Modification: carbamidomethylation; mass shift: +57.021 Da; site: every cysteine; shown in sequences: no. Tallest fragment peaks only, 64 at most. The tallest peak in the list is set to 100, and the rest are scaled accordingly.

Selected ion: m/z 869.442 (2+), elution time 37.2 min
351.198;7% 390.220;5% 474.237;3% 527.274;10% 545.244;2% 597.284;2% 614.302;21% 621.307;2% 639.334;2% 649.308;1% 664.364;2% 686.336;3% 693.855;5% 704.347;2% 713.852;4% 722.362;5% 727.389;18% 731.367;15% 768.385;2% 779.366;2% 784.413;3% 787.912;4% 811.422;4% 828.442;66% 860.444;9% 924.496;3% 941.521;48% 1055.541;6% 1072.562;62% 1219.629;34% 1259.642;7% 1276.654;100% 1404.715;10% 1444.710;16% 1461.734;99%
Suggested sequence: YIGQGFMITLSHTNR
How sure: almost certain
Modifications: none; Calculated monoisotopic mass: 1736.8668 Da; From protein: NAD(P)H-quinone oxidoreductase subunit I, chloroplastic (ndhI, P56755); Position in protein: 21-35; Measured neutral mass: 1736.869 Da; Stretches of unproven order: H12-R15
Peak assignments: {"y(4)": 527.274, "y(5)-17": 597.284, "y(5)": 614.302, "b(6)-17": 649.308, "y(12)-18(2+)": 693.855, "y(13)-18(2+)": 722.362, "y(6)": 727.389, "y(13)(2+)": 731.367, "b(7)-18": 779.366, "y(14)(2+)": 787.912, "y(7)": 828.442, "precursor-18(2+)": 860.444, "y(8)-17": 924.496, "y(8)": 941.521, "y(9)-17": 1055.541, "y(9)": 1072.562, "y(10)": 1219.629, "y(11)": 1276.654, "y(12)": 1404.715, "y(13)-17": 1444.710, "y(13)": 1461.734}

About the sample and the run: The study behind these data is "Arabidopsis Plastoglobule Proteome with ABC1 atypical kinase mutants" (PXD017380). Species of origin: Arabidopsis thaliana. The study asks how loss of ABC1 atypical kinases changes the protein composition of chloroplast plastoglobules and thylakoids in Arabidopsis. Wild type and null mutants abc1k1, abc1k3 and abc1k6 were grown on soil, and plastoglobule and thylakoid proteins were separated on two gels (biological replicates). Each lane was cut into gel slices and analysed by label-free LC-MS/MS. The sample: strain: Col-0; time: 2.5 weeks growth; medium: soil, 16 hour photoperiod. The proteins were cleaved with trypsin. Acquisition instrument: Q Exactive.